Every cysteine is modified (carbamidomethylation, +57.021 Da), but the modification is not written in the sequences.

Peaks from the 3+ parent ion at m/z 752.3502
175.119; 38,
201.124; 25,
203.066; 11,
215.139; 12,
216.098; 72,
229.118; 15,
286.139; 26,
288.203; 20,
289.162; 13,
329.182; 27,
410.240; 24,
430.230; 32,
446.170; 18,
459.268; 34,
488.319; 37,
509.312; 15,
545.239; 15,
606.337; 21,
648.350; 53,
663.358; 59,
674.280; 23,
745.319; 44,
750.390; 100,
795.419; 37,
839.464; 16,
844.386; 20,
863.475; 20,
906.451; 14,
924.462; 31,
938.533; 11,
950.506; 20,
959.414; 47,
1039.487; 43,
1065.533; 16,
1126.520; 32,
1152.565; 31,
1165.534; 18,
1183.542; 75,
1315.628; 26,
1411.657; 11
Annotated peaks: 175.12 (y1); 201.12 (int SL); 203.07 (int SD); 229.12 (int VE); 286.14 (b3); 288.20 (y2); 446.17 (b4); 488.32 (y4); 545.24 (b5); 648.35 (y5); 674.28 (b6); 745.32 (b7); 795.42 (y6); 844.39 (b8); 906.45 (y7-H2O); 924.46 (y7); 959.41 (b9); 1039.49 (y8); 1126.52 (y9); 1165.53 (y10-H2O); 1183.54 (y10); 1411.66 (y12)
Match: VGECVEAVDLGSDT(fo)FCSLIR
Estimated probability: 90%
Mods: formylation on T14 | Theoretical neutral mass: 2254.0246 Da | Error: +1.9 ppm | Share of listed intensity explained: 54% | Bond coverage: 16 of 19 | Source protein: Uncharacterized protein (PSYICH_LOCUS2983, A0A9P0CMK9) | Position in protein: 75-94 | Neutral mass: 2254.029 Da | Order not shown by the fragments: V1-E3, S17-L18

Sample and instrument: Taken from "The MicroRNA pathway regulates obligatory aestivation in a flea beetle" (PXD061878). The material is from Psylliodes chrysocephalus. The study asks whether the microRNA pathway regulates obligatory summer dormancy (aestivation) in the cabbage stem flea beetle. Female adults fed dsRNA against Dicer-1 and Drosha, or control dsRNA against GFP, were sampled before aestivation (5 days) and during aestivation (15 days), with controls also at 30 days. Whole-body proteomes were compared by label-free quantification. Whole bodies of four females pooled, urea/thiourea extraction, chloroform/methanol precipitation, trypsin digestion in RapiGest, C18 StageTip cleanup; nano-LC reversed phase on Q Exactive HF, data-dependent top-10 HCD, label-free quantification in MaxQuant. Recorded for this sample: material: whole body, adult females (pool of 4). Enzymatic digestion was performed using trypsin. Peptides were fragmented with HCD.